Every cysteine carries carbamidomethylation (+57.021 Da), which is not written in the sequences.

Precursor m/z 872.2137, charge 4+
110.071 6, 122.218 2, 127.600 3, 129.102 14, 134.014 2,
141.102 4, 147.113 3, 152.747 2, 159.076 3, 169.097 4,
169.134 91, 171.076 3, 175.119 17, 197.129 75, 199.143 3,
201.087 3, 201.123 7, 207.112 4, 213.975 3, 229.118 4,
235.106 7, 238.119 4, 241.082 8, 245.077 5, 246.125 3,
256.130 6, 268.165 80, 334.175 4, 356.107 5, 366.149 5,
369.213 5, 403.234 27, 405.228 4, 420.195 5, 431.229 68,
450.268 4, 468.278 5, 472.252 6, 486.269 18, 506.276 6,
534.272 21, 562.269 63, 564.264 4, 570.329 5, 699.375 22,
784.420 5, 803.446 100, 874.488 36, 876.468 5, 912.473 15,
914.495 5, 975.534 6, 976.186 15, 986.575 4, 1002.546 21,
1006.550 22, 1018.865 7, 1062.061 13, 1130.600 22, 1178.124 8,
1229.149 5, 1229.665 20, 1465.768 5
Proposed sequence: PVAYMPASIVTSQQPAGHAIHVVQQAPTVTMVR picked at isotope +1
Confidence in the match: very likely, 90%
Calculated monoisotopic mass: 3483.8119 Da | Backbone bonds with an ion: 14 of 32 | Neutral mass: 3484.826 Da (M+1 peak) | Residues the ladder does not order: P1-V2, P6-T11, S12-Q14, P15-V22, P27-V29, M31-V32
Peak annotations:
ion	m/z
y1	175.119
y3	405.228
y4	506.276
y7	803.446
y8	874.488
y9	1002.546
y11	1229.665
y19++	1006.550
y29+++	1018.865
b2	197.129
b3	268.165
b4	431.229
b5	562.269
b11	1130.600
b23++	1178.124
y20-NH3++	1062.061
b9-H2O	912.473
a2	169.134
a4	403.234
a5	534.272
int. PA-CO	141.102
int. AS	159.076
int. PA	169.097
int. VV	199.143
int. SI	201.123
int. AY-CO	207.112
int. AY	235.106
int. PAS-H2O	238.119
int. PAS	256.130
int. VAY	334.175
int. AYM	366.149
int. PASI	369.213
Imm-H	110.071

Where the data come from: This sample is of Homo sapiens origin. Enzymatic digestion was performed using trypsin. The technique used to fragment the peptides was HCD.